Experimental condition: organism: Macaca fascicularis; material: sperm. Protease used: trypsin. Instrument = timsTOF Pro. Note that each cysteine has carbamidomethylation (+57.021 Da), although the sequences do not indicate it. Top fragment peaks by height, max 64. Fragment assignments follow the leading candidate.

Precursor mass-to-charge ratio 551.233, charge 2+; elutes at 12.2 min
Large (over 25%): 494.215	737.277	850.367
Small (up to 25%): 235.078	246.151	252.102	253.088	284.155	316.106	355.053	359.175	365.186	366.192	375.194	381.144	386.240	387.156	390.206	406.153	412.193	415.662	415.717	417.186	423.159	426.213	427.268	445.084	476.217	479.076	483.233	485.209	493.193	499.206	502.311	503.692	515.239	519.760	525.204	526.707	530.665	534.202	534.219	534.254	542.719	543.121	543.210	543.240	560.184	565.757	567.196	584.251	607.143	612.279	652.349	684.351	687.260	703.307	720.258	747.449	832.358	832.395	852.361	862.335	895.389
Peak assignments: 375.194 = y(3); 485.209 = y(8)-H2O++; 494.215 = y(8)++; 542.719 = precursor-NH3++; 720.258 = y(6)-NH3; 737.277 = y(6); 832.358 = y(7)-H2O; 850.367 = y(7)
Leading candidate: NHLSCDEAR
Posterior probability: 0.98
Modified residues: only the fixed ones
Formula: C42H68N16O17S
Matched intensity: 39%
Cleavages seen: 4 of 8
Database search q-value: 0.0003
Neutral mass: 1100.451 Da